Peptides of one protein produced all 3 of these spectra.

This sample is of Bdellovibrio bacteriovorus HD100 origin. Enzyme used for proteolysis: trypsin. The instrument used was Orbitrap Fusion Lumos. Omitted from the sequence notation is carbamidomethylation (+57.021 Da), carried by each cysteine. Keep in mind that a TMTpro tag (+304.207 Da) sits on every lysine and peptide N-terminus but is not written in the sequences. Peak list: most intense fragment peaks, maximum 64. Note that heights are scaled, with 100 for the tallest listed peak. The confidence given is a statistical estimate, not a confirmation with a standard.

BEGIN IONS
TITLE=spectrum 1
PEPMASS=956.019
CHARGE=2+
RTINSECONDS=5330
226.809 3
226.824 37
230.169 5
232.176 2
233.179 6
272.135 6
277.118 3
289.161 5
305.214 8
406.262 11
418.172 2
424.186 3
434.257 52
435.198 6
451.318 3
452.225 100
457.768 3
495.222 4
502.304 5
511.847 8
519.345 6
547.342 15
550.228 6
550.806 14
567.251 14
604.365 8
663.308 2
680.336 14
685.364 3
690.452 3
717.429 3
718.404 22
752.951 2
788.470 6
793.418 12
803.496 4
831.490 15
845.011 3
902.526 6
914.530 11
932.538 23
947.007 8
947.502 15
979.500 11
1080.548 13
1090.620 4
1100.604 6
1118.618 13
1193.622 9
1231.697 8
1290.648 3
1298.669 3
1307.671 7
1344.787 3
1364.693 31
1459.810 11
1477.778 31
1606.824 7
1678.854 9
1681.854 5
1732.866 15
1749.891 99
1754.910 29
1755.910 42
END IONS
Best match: EIGNLTWILDYNR
How sure: 99%
Annotation: 272.135 (y2-NH3), 289.161 (y2), 305.214 (whole tag), 406.262 (a1), 434.257 (b1), 435.198 (y3-NH3), 452.225 (y3), 519.345 (a2), 547.342 (b2), 550.228 (y4-NH3), 567.251 (y4), 604.365 (b3), 663.308 (y5-NH3), 680.336 (y5), 718.404 (b4), 793.418 (y6), 803.496 (a5), 831.490 (b5), 914.530 (b6-H2O), 932.538 (b6), 947.007 (prec-H2O 2+), 947.502 (prec-NH3 2+), 979.500 (y7), 1080.548 (y8), 1090.620 (a7), 1100.604 (b7-H2O), 1118.618 (b7), 1193.622 (y9), 1231.697 (b8), 1290.648 (y10-NH3), 1307.671 (y10), 1344.787 (b9), 1364.693 (y11), 1459.810 (b10), 1477.778 (y12)

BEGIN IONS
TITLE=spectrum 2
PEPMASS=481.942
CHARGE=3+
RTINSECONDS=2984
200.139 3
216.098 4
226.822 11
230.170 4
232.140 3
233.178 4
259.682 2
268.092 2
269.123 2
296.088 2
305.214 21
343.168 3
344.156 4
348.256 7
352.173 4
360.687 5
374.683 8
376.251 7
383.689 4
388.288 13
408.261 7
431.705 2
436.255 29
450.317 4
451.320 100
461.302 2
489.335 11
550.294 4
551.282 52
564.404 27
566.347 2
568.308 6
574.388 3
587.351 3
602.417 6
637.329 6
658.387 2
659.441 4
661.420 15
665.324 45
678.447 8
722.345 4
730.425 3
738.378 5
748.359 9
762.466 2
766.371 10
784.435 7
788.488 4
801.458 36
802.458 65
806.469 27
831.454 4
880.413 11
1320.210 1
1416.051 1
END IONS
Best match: MDNTNLK
How sure: 99%
Annotation: 216.098 (internal NT), 305.214 (whole tag), 408.261 (a1), 436.255 (b1), 451.320 (y1), 551.282 (b2), 564.404 (y2), 637.329 (a3), 661.420 (y3-NH3), 665.324 (b3), 678.447 (y3), 738.378 (a4), 748.359 (b4-H2O), 762.466 (y4-NH3), 766.371 (b4), 880.413 (b5)

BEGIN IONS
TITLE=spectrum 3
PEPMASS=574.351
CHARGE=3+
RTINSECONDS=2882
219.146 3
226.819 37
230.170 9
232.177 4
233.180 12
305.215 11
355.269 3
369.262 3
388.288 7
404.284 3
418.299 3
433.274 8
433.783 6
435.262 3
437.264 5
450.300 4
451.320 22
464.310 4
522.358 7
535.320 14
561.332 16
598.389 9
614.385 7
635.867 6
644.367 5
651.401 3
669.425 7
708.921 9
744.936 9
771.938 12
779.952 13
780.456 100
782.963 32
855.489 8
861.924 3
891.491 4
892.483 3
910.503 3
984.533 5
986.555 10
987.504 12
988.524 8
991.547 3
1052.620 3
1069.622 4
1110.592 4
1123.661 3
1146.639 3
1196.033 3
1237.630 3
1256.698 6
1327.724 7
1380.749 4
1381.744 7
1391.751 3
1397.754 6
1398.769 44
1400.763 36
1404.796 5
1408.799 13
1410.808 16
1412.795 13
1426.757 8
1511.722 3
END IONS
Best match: KEGEAFK
How sure: 95%
Annotation: 305.215 (whole tag), 369.262 (b1 2+), 433.783 (b2 2+), 451.320 (y1), 598.389 (y2), 635.867 (b6 2+), 669.425 (y3), 780.456 (y4-H2O), 855.489 (y5), 984.533 (y6), 1052.620 (b4), 1123.661 (b5)

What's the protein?
Pyruvate dehydrogenase E1 component (ace, Q6MQR6).

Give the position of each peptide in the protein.
MDNTNLK (1-7), EIGNLTWILDYNR (199-211), KEGEAFK (260-266).

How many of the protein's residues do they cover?
They cover 27 of 938 residues (3%).